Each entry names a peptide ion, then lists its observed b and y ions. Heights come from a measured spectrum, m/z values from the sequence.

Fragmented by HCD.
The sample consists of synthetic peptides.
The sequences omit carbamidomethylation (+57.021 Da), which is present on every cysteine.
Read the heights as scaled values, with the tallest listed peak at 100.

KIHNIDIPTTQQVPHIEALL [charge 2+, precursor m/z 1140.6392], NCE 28
379.245 = 16 = b3+
493.288 = 8 = b4+
558.350 = 2 = y5+
606.372 = 25 = b5+
695.409 = 8 = y6+
721.399 = 44 = b6+
744.912 = 5 = b13++
792.461 = 88 = y7+
834.483 = 100 = b7+
861.968 = 28 = b15++
891.530 = 8 = y8+
918.510 = 40 = b16++
931.536 = 2 = b8+
983.031 = 36 = b17++
1018.550 = 54 = b18++
1019.588 = 4 = y9+
1020.050 = 32 = y18++
1032.584 = 3 = b9+
1075.092 = 76 = b19++
1076.592 = 6 = y19++
1133.631 = 4 = b10+
1147.647 = 3 = y10+
1248.695 = 3 = y11+
1261.690 = 4 = b11+
1389.749 = 5 = b12+
1446.795 = 34 = y13+
1488.817 = 20 = b13+
1559.879 = 4 = y14+

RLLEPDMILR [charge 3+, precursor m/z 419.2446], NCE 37
175.119 = 100 = y1+
270.192 = 32 = b2+
288.203 = 40 = y2+
383.277 = 61 = b3+
401.287 = 43 = y3+
512.319 = 62 = b4+
532.328 = 56 = y4+
647.354 = 44 = y5+
724.399 = 36 = b6+
744.407 = 13 = y6+

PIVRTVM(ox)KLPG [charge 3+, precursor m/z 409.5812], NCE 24
173.092 = 100 = y2+
211.144 = 15 = b2+
233.660 = 1 = b4++
284.184 = 1 = b5++
286.176 = 6 = y3+
333.719 = 2 = b6++
407.236 = 4 = b7++
459.266 = 4 = y8++
471.284 = 27 = b8++
508.800 = 73 = y9++
527.826 = 30 = b9++
561.307 = 1 = y5+
565.342 = 38 = y10++
666.430 = 2 = b6+
813.465 = 5 = b7+
941.560 = 2 = b8+

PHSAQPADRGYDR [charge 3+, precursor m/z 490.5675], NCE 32
175.119 = 11 = y1+
235.119 = 34 = b2+
333.670 = 9 = y5++
475.228 = 7 = y8++
510.231 = 2 = y4+
521.247 = 2 = b5+
539.257 = 3 = y9++
574.776 = 15 = y10++
618.299 = 100 = b6+
648.292 = 2 = b12++
666.332 = 1 = y5+
686.821 = 18 = y12++

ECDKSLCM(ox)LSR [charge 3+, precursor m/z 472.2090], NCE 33
175.119 = 50 = y1+
188.121 = 1 = y3++
261.639 = 4 = y4++
262.151 = 81 = y2+
290.081 = 6 = b2+
341.654 = 27 = y5++
375.235 = 100 = y3+
398.196 = 3 = y6++
505.760 = 22 = y8++
522.270 = 71 = y4+
563.273 = 31 = y9++
643.289 = 13 = y10++
682.301 = 43 = y5+
795.385 = 10 = y6+
882.417 = 24 = y7+
893.349 = 1 = b7+
1010.512 = 1 = y8+

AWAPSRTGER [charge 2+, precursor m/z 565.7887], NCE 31
175.119 = 83 = y1+
258.124 = 100 = b2+
304.162 = 1 = y2+
329.161 = 21 = b3+
361.183 = 4 = y3+
401.712 = 36 = y7++
437.230 = 29 = y8++
462.231 = 11 = y4+
513.246 = 5 = b5+
530.270 = 15 = y9++
669.347 = 4 = b6+
705.364 = 1 = y6+
802.417 = 20 = y7+
827.416 = 2 = b8+
873.454 = 11 = y8+
956.458 = 61 = b9+

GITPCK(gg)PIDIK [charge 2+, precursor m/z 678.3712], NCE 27
147.113 = 6 = y1+
171.113 = 14 = b2+
260.197 = 19 = y2+
272.160 = 13 = b3+
375.224 = 3 = y3+
494.268 = 3 = y7++
542.795 = 100 = y8++
585.361 = 11 = y5+
593.318 = 44 = y9++
771.382 = 2 = b6+
827.499 = 4 = y6+
981.519 = 1 = b8+
987.529 = 5 = y7+
1084.582 = 46 = y8+
1096.546 = 4 = b9+
1185.630 = 5 = y9+
1209.630 = 1 = b10+